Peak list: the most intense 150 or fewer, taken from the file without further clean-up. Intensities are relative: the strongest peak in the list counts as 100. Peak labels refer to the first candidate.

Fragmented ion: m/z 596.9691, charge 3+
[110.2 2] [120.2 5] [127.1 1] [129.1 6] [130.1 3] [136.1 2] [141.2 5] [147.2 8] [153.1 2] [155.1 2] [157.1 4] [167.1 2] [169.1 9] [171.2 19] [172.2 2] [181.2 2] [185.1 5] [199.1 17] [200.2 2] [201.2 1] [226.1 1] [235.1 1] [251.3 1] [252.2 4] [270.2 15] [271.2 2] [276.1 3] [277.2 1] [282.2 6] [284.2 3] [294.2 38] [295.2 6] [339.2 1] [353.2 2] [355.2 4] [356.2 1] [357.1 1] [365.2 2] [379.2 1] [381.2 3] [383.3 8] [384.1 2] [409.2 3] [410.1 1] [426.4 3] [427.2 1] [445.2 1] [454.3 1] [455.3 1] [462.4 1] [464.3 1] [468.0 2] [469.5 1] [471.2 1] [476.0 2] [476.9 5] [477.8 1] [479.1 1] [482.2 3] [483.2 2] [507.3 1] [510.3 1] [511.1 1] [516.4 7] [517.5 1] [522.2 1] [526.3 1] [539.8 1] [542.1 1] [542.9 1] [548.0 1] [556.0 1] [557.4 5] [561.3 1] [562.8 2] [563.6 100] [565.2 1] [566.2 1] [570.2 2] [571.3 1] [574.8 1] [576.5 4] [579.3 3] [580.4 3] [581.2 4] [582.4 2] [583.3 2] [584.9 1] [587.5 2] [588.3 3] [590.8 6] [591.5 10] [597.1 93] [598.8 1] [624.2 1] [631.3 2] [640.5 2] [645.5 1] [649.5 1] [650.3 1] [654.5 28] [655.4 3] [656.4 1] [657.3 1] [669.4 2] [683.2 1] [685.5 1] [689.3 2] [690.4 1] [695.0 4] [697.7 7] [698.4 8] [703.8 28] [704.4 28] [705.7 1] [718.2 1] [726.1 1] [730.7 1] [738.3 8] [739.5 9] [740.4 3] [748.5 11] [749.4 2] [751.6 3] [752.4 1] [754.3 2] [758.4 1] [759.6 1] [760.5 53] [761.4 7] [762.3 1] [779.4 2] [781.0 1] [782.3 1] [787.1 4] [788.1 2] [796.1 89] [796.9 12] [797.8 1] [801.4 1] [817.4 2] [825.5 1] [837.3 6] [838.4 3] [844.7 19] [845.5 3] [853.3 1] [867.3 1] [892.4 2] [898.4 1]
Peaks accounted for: 120.2 F immonium; 129.1 y1-H2O; 147.2 y1; 171.2 a2; 199.1 b2; 252.2 b3-H2O; 270.2 b3; 276.1 y2-H2O; 294.2 y2; 383.3 b4; 384.1 b4 13C; 409.2 y3; 476.9 b8(2+); 516.4 y8(2+); 563.6 y14(3+); 640.5 b11(2+); 654.5 y10(2+); 703.8 y11(2+); 738.3 y6; 739.5 b13-H2O(2+); 748.5 b13(2+); 760.5 y12(2+); 796.1 y13(2+); 844.7 y14(2+)
Candidate: TPALVFEH(cam)VNNTDFK (confidence 85%)
Modifications: carbamidomethylation on H8; Monoisotopic mass: 1787.8842 Da; Precursor mass error: +0.7 ppm; Explained intensity: 55%; Source protein: Casein kinase II subunit alpha (Csnk2a1, Q60737); Taxon: Mus musculus; Neutral mass: 1787.885 Da; Order not fixed by the main ion series: F6-E7

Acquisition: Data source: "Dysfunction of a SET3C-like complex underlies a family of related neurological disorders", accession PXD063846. Origin (species): Mus musculus. The sample: material: cells; treatment: bait: wild-type EGFP-ANKRD11. Enzyme used for proteolysis: trypsin. Acquired with HCD fragmentation. Fragment masses are of low resolution, good to about 0.5 m/z.